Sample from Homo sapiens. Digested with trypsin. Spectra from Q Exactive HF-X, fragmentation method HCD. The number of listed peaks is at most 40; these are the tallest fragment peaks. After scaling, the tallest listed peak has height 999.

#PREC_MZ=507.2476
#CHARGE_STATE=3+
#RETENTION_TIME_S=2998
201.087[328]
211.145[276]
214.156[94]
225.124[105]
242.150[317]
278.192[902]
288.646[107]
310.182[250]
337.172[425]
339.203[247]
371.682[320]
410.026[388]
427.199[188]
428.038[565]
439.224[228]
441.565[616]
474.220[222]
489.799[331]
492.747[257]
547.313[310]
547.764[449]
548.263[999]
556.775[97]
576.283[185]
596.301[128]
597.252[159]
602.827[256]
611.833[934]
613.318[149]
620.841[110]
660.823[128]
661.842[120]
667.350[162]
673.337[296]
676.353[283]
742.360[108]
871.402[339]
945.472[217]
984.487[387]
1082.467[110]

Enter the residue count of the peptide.
Residue count: 12.

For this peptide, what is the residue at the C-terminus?
Residue: arginine (R).

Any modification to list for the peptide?
Yes, namely phosphorylation on S7 and a heavy SILAC label on R12.

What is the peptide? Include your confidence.
VPLQLES[Phospho]PHEER[Label:13C(6)], probability 99%

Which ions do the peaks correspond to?
288.646 y4++ | 310.182 y2 | 337.172 y5++ | 339.203 internal-PLQ | 371.682 y6-H3PO4++ | 439.224 y3 | 474.220 y11+++ | 492.747 y8-H3PO4++ | 556.775 y9-H3PO4++ | 576.283 y4 | 597.252 y9-NH3++ | 613.318 y10-H3PO4++ | 661.842 y11-H3PO4++ | 673.337 y5 | 742.360 y6-H3PO4 | 871.402 y7-H3PO4 | 984.487 y8-H3PO4 | 1082.467 y8